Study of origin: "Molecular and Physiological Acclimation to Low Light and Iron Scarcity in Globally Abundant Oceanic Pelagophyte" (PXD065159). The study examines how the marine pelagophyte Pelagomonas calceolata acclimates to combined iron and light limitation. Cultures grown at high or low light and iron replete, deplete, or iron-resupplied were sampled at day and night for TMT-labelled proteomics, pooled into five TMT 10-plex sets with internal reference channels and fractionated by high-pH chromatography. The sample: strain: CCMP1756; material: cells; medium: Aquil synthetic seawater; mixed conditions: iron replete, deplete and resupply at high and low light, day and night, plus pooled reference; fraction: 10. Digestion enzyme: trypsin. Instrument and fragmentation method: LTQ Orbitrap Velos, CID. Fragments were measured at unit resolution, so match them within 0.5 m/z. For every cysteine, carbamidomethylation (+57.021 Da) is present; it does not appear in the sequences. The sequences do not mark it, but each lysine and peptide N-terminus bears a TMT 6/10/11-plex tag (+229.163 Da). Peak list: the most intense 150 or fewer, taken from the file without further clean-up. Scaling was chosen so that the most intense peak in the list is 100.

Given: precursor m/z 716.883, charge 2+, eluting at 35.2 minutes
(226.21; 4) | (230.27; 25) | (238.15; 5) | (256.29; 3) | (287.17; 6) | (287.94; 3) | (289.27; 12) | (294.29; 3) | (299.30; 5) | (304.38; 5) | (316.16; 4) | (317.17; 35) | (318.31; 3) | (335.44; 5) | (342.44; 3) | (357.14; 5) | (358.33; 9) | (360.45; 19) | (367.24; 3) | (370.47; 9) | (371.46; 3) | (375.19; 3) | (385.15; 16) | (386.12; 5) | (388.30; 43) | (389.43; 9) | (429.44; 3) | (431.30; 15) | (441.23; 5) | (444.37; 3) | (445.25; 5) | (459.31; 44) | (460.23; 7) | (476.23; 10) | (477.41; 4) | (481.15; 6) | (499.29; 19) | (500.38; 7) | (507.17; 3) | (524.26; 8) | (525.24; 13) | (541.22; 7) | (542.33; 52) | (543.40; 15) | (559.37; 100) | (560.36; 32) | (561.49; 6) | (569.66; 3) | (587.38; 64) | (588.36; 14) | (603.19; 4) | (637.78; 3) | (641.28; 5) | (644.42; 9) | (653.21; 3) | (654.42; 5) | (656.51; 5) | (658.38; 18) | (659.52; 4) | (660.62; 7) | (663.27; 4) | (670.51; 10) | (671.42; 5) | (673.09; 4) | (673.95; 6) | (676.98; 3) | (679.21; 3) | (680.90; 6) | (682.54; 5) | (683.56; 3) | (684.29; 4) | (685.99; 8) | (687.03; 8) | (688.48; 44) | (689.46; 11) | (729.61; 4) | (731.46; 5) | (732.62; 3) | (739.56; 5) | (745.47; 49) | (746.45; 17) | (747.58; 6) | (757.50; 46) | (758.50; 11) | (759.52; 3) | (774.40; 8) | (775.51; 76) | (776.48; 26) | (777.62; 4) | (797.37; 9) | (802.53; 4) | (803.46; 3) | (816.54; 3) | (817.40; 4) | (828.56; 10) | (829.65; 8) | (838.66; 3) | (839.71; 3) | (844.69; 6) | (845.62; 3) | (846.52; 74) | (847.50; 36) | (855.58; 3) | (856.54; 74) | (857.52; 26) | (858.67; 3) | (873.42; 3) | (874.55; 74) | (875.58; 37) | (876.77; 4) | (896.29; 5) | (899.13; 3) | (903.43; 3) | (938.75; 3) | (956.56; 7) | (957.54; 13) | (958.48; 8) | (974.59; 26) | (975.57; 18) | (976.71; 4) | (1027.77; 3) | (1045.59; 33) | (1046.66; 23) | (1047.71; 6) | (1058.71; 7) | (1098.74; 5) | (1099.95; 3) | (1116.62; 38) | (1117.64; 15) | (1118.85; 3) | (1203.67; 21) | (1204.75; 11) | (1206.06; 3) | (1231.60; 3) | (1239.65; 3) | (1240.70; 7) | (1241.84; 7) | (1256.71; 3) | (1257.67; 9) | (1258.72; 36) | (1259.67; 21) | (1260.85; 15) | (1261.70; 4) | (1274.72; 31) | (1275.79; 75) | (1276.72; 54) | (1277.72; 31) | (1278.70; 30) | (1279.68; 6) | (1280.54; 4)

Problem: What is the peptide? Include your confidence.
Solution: SAAQTSVPSAER - secure

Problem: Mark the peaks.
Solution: 287.17 -> y2-NH3 | 289.27 -> a1 | 317.17 -> b1 | 358.33 -> y3-NH3 | 360.45 -> a2 | 375.19 -> y3 | 388.30 -> b2 | 389.43 -> b2 13C | 431.30 -> a3 | 445.25 -> y4-NH3 | 459.31 -> b3 | 460.23 -> b3 13C | 542.33 -> y5-NH3 | 543.40 -> y5-NH3 13C | 559.37 -> y5 | 560.36 -> y5 13C | 587.38 -> b4 | 588.36 -> b4 13C | 658.38 -> y6 | 659.52 -> y6 13C | 670.51 -> b5-H2O | 688.48 -> b5 | 689.46 -> b5 13C | 745.47 -> y7 | 746.45 -> y7 13C | 757.50 -> b6-H2O | 758.50 -> b6-H2O 13C | 775.51 -> b6 | 776.48 -> b6 13C | 828.56 -> y8-H2O | 846.52 -> y8 | 847.50 -> y8 13C | 856.54 -> b7-H2O | 874.55 -> b7 | 875.58 -> b7 13C | 956.56 -> y9-H2O | 957.54 -> y9-NH3 | 958.48 -> y9-NH3 13C | 974.59 -> y9 | 975.57 -> y9 13C | 1045.59 -> y10 | 1046.66 -> y10 13C | 1058.71 -> b9 | 1116.62 -> y11 | 1117.64 -> y11 13C | 1240.70 -> b11-H2O | 1241.84 -> b11-H2O 13C | 1258.72 -> b11 | 1259.67 -> b11 13C

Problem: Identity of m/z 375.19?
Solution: The peak at m/z 375.19 comes from y3, that is, the last 3 residues (AER), charge 1+.

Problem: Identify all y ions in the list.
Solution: y3, y5, y6, y7, y8, y9, y10 and y11.